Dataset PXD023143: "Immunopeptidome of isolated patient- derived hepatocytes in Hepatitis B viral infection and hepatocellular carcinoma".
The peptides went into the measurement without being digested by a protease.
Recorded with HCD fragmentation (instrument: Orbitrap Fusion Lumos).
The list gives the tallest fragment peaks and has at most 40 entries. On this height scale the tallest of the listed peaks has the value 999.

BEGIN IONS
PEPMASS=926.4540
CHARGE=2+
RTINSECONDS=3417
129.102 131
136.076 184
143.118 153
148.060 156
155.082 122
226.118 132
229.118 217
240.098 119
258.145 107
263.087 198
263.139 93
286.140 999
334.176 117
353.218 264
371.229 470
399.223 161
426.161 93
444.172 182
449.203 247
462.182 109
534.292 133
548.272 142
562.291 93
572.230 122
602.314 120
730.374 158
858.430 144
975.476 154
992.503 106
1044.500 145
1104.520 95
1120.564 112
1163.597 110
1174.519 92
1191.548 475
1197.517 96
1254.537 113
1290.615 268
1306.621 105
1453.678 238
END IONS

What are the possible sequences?
LDGIYVSEKGTVQQADE, 99%

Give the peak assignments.
136.08 -> Y immonium, 148.06 -> y1+, 229.12 -> b2+, 258.15 -> a3+, 263.09 -> y2+, 263.14 -> int YV, 286.14 -> b3+, 334.18 -> int GIY, 371.23 -> a4+, 399.22 -> b4+, 444.17 -> y4-H2O+, 449.20 -> int DGIY, 462.18 -> y4+, 534.29 -> a5+, 562.29 -> b5+, 572.23 -> y5-H2O+, 730.37 -> b7-H2O+, 975.48 -> y9+, 1104.52 -> y10+, 1163.60 -> b11+, 1174.52 -> y11-NH3+, 1191.55 -> y11+, 1290.62 -> y12+, 1453.68 -> y13+

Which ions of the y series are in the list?
y1, y2, y4, y9, y10, y11, y12 and y13.

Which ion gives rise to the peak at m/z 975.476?
m/z 975.476: y9+, the last 9 residues (KGTVQQADE), charge 1+.

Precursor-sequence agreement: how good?
The theoretical m/z is 926.4522, which gives an error of +2.0 ppm.

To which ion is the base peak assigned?
You are looking at b3+ at m/z 286.140, which corresponds to the first 3 residues (LDG), charge 1+.